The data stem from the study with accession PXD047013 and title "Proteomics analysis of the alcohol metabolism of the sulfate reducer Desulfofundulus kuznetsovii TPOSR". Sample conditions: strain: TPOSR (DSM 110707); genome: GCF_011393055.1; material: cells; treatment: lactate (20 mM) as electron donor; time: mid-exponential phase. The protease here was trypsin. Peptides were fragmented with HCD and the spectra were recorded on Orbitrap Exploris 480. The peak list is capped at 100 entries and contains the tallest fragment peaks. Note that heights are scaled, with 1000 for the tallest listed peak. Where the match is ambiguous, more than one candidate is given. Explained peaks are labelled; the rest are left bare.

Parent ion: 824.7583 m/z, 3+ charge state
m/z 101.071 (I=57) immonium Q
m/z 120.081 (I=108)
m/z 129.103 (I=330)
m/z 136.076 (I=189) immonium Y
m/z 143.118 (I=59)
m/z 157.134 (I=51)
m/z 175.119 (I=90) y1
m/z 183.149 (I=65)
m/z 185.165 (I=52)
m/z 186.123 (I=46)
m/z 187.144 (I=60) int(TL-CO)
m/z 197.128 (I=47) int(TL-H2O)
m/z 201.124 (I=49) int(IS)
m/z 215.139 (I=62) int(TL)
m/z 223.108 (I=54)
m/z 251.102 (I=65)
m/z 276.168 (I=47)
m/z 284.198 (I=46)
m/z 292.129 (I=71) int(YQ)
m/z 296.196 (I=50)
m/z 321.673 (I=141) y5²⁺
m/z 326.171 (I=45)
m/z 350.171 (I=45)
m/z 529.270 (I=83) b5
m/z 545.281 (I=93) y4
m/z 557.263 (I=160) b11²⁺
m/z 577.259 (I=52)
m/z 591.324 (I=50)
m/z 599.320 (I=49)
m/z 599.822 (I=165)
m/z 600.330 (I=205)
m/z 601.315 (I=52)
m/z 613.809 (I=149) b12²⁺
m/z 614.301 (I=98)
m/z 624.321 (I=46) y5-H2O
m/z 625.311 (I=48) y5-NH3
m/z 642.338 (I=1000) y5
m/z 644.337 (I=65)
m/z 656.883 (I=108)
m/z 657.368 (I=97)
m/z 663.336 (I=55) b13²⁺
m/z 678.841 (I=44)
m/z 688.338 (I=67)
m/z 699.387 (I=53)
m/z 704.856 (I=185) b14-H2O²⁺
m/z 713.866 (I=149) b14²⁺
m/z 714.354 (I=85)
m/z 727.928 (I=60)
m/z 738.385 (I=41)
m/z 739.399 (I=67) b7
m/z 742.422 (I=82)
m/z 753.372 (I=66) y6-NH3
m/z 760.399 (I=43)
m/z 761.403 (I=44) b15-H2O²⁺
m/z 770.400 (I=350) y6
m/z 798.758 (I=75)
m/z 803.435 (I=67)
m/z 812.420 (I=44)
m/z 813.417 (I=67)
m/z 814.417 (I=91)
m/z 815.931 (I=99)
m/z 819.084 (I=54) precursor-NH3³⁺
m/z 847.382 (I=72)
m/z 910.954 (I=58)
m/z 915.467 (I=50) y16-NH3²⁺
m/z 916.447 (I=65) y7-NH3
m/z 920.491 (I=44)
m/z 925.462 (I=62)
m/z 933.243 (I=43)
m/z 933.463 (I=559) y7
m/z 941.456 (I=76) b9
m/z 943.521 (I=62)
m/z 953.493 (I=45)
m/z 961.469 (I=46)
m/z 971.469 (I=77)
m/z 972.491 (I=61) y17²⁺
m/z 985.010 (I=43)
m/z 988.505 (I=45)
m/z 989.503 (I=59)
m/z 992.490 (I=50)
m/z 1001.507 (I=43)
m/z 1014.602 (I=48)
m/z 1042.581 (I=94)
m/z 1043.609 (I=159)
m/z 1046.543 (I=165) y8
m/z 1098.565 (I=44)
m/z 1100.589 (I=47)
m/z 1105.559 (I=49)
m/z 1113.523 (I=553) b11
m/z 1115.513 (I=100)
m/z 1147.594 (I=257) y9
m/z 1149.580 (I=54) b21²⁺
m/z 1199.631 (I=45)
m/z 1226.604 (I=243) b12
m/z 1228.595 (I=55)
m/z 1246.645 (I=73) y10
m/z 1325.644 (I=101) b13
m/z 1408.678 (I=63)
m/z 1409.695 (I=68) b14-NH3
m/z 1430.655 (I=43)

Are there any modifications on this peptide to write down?
No, none.

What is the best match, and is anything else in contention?
AAETRPISDGDIVTLYQPPWSR, almost certain, 99%

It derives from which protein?
UPF0182 protein SAMN02745219_00897 (SAMN02745219_00897, A0A1M6DFG6, Desulfofundulus thermosubterraneus), residues 81 to 102.

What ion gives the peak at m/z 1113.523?
At m/z 1113.523: b11, corresponding to the first 11 residues (AAETRPISDGD), charge 1+.

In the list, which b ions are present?
b5, b7, b9, b11, b12, b13, b14 and b21.

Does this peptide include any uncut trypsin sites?
No missed sites.